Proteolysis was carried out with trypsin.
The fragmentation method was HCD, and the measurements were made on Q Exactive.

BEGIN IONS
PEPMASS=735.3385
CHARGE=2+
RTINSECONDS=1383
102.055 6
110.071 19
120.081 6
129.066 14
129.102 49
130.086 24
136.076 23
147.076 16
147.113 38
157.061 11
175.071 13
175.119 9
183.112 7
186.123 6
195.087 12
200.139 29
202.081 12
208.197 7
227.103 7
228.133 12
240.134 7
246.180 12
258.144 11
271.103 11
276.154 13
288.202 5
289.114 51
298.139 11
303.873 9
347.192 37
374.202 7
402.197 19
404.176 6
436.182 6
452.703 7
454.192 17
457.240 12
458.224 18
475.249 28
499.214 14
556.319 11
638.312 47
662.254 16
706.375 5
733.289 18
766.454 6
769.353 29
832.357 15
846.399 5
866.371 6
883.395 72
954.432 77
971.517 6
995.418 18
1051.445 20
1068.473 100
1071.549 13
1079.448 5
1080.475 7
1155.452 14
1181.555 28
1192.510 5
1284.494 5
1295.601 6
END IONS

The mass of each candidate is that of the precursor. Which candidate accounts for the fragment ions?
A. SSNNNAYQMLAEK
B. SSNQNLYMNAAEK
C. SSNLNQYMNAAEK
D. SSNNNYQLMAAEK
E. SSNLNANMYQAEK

The answer is SSNLNANMYQAEK, option E. A count of matched b and y ions gives 7 for A, 7 for B, 10 for C, 7 for D and 16 for E.

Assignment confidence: firm
Labelled peaks: 147.113 y1 | 276.154 y2 | 347.192 y3 | 475.249 y4 | 638.312 y5 | 769.353 y6 | 883.395 y7 | 954.432 y8 | 1068.473 y9 | 1181.555 y10 | 1295.601 y11 | 175.071 b2 | 289.114 b3 | 402.197 b4 | 832.357 b8 | 995.418 b9 | 129.102 y1-H2O | 130.086 y1-NH3 | 258.144 y2-H2O | 457.240 y4-H2O | 458.224 y4-NH3 | 866.371 y7-NH3 | 1051.445 y9-NH3 | 157.061 b2-H2O | 271.103 b3-H2O | 499.214 b5-NH3 | 147.076 a2 | 374.202 a4 | 200.139 int(NL-CO) | 202.081 int(SN) | 228.133 int(NL) | 102.055 immonium E | 136.076 immonium Y